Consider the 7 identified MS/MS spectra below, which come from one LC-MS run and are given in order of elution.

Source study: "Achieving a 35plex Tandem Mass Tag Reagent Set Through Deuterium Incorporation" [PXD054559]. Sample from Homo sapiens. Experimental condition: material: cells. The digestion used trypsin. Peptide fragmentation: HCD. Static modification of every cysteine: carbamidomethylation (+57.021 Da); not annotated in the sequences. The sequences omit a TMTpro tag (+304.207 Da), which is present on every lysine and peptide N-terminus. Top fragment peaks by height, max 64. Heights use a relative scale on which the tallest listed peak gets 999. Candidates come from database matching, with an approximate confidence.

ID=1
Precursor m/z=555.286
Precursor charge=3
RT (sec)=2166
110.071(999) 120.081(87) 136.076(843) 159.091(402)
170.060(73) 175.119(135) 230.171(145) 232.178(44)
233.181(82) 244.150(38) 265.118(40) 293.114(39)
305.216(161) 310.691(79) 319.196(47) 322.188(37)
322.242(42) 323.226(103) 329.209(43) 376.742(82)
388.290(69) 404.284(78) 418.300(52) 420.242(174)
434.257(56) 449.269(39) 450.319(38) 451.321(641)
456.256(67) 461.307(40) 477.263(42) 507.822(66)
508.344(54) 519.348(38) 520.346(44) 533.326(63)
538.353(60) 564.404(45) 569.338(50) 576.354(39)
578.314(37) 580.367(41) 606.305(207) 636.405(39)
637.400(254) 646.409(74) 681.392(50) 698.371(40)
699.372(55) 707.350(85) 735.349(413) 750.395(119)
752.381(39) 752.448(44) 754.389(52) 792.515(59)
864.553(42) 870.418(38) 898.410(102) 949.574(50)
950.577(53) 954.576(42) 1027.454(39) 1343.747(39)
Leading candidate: DGEEYEWK (99%)
Monoisotopic mass: 1662.8386 Da; Observed mass: 1662.836 Da
Annotated peaks:
- y1, 451.321
- y2, 637.400
- b1, 420.242
- b2, 477.263
- b3, 606.305
- b4, 735.349
- b5, 898.410
- b6, 1027.454
- y2-NH3++, 310.691
- y4-H2O++, 456.256
- a2, 449.269
- a3, 578.314
- a4, 707.350
- a5, 870.418
- int. EY-CO, 265.118
- int. EY, 293.114
- imm. Y, 136.076
- imm. W, 159.091
- tag ion, 305.216

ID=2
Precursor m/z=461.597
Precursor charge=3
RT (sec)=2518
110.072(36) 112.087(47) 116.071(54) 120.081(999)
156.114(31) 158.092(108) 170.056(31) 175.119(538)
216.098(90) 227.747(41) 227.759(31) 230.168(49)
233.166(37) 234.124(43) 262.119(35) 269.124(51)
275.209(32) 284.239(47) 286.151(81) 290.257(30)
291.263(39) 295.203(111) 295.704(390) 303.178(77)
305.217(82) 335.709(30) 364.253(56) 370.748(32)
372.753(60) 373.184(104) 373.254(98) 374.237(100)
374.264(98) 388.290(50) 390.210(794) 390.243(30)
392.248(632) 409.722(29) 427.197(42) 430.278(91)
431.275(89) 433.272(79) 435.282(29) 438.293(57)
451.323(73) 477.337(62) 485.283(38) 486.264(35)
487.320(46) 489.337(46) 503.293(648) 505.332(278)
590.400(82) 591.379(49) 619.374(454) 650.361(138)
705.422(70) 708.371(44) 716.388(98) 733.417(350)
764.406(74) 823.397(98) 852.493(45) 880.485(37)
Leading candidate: SLNNFISQR (99%)
Monoisotopic mass: 1381.7639 Da; Observed mass: 1381.769 Da
Annotated peaks:
- y1, 175.119
- y2, 303.178
- y3, 390.210
- y4, 503.293
- y5, 650.361
- y6, 764.406
- b1, 392.248
- b2, 505.332
- b3, 619.374
- b4, 733.417
- b5, 880.485
- y1-NH3, 158.092
- y2-NH3, 286.151
- y3-NH3, 373.184
- y4-H2O, 485.283
- y4-NH3, 486.264
- b2-H2O, 487.320
- b4-NH3, 716.388
- a1, 364.253
- a2, 477.337
- a3, 591.379
- a4, 705.422
- a5, 852.493
- int. SQ, 216.098
- int. NF-CO, 234.124
- int. NF, 262.119
- imm. R-NH3, 112.087
- imm. F, 120.081
- tag ion, 305.217

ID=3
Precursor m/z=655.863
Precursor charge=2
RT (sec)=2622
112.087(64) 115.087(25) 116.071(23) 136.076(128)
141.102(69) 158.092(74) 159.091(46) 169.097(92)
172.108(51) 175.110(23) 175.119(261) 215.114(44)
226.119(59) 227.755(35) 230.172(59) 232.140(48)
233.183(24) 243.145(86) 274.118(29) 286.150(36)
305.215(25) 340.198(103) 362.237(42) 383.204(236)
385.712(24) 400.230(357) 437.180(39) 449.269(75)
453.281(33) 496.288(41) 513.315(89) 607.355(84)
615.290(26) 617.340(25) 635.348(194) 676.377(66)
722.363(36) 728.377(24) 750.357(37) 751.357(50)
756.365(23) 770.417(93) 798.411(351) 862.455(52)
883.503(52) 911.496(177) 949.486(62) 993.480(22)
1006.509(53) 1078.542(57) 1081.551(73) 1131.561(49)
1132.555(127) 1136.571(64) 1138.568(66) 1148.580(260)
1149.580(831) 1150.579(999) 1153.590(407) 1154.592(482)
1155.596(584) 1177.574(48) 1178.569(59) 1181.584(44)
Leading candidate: GSWYLPAGR (99%)
Monoisotopic mass: 1309.7104 Da; Observed mass: 1309.711 Da
Annotated peaks:
- y1, 175.119
- y2, 232.140
- y4, 400.230
- y5, 513.315
- y6, 676.377
- y7, 862.455
- y8, 949.486
- b1, 362.237
- b2, 449.269
- b3, 635.348
- b4, 798.411
- b5, 911.496
- y1-NH3, 158.092
- y2-NH3, 215.114
- y3-NH3, 286.150
- y4-NH3, 383.204
- y5-NH3, 496.288
- b3-H2O, 617.340
- a3, 607.355
- a4, 770.417
- a5, 883.503
- int. PAG, 226.119
- int. SWY, 437.180
- imm. R-NH3, 112.087
- imm. Y, 136.076
- imm. W, 159.091
- tag ion, 305.215

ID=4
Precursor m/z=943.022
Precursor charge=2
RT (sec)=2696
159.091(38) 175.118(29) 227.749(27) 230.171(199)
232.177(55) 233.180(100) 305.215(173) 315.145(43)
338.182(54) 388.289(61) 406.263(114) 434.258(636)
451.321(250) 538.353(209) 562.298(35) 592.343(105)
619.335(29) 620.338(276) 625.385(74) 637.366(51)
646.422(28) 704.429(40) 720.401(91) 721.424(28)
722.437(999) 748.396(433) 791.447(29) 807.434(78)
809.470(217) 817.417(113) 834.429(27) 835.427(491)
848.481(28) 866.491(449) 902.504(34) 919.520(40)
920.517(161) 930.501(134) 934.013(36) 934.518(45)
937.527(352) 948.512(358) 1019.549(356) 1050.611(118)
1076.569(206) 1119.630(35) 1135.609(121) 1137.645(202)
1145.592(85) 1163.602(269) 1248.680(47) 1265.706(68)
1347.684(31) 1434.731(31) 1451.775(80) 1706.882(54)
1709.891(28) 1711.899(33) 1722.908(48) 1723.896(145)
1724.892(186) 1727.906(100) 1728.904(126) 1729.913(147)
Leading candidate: EWQSLAGSPSSK (99%)
Monoisotopic mass: 1884.0238 Da; Observed mass: 1884.029 Da
Annotated peaks:
- y1, 451.321
- y2, 538.353
- y3, 625.385
- y4, 722.437
- y5, 809.470
- y6, 866.491
- y7, 937.527
- y8, 1050.611
- y9, 1137.645
- y10, 1265.706
- y11, 1451.775
- b1, 434.258
- b2, 620.338
- b3, 748.396
- b4, 835.427
- b5, 948.512
- b6, 1019.549
- b7, 1076.569
- b8, 1163.602
- b10, 1347.684
- b11, 1434.731
- y4-H2O, 704.429
- y6-H2O, 848.481
- y7-H2O, 919.520
- y9-H2O, 1119.630
- y10-NH3, 1248.680
- b4-H2O, 817.417
- b5-H2O, 930.501
- b8-H2O, 1145.592
- a1, 406.263
- a2, 592.343
- a3, 720.401
- a4, 807.434
- a5, 920.517
- a8, 1135.609
- parent-H2O++, 934.013
- int. WQ, 315.145
- imm. W, 159.091
- tag ion, 305.215
- parent-H2O++ M+1, 934.518

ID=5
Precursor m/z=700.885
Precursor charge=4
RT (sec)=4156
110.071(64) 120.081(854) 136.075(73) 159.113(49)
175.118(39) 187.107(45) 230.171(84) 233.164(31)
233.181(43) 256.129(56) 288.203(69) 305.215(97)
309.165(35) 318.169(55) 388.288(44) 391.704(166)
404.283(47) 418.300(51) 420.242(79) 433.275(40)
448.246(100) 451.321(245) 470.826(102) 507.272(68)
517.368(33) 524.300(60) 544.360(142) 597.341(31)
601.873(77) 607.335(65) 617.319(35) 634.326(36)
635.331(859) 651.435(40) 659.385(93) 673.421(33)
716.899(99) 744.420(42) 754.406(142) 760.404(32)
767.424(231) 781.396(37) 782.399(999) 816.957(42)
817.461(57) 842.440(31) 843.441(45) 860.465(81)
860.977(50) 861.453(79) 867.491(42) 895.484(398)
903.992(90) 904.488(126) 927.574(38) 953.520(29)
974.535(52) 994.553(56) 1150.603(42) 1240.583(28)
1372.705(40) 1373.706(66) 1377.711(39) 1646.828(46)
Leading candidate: DSQFLVSSVTDDDFGKK (99%)
Monoisotopic mass: 2799.5112 Da; Observed mass: 2799.511 Da
Annotated peaks:
- y1, 451.321
- y3++, 470.826
- y4++, 544.360
- y5++, 601.873
- y6++, 659.385
- y7++, 716.899
- y8++, 767.424
- y9++, 816.957
- y11++, 903.992
- y12++, 953.520
- b1, 420.242
- b2, 507.272
- b3, 635.331
- b4, 782.399
- b5, 895.484
- b6, 994.553
- b3-H2O, 617.319
- b8-H2O, 1150.603
- a3, 607.335
- a4, 754.406
- a5, 867.491
- int. VS-CO, 159.113
- int. VS, 187.107
- imm. F, 120.081
- tag ion, 305.215
- y9++ M+1, 817.461
- y11++ M+1, 904.488

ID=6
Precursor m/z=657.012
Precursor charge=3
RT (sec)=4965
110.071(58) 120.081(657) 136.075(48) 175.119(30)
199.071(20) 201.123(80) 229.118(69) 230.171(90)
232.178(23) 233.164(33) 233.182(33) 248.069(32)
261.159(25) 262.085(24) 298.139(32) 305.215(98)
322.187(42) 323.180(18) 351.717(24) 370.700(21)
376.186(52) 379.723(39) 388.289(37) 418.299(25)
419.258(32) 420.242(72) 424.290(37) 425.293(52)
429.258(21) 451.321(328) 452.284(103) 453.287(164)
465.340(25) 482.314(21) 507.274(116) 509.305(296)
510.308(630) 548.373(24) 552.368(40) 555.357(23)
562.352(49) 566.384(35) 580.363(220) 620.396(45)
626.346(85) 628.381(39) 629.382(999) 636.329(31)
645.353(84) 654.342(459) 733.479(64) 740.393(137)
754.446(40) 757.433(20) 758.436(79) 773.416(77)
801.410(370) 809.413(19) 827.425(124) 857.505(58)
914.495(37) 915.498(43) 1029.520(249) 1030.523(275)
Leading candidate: DSFFLDLSCEK (99%)
Monoisotopic mass: 1968.0160 Da; Observed mass: 1968.014 Da
Annotated peaks:
- y1, 451.321
- y2, 580.363
- y3, 740.393
- y3++, 370.700
- y4, 827.425
- b1, 420.242
- b2, 507.274
- b3, 654.342
- b4, 801.410
- b5, 914.495
- b6, 1029.520
- y2-H2O, 562.352
- y4-H2O, 809.413
- b3-H2O, 636.329
- a3, 626.346
- a4, 773.416
- int. LS, 201.123
- int. LD, 229.118
- int. FL-CO, 233.164
- int. SC, 248.069
- int. FL, 261.159
- int. FLD, 376.186
- imm. F, 120.081
- tag ion, 305.215
- b5 M+1, 915.498
- b6 M+1, 1030.523

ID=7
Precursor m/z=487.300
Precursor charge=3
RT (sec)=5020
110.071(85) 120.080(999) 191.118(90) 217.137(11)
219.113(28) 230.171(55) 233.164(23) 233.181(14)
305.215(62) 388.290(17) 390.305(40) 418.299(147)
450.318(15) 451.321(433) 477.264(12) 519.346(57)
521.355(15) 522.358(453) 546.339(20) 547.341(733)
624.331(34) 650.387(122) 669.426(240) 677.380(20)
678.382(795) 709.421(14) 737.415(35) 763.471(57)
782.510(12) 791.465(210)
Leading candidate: LEMIFAK (99%)
Monoisotopic mass: 1458.8766 Da; Observed mass: 1458.878 Da
Annotated peaks:
- y1, 451.321
- y2, 522.358
- y3, 669.426
- y4, 782.510
- b1, 418.299
- b2, 547.341
- b3, 678.382
- b4, 791.465
- a1, 390.305
- a2, 519.346
- a3, 650.387
- a4, 763.471
- int. FA-CO, 191.118
- int. FA, 219.113
- imm. F, 120.080
- tag ion, 305.215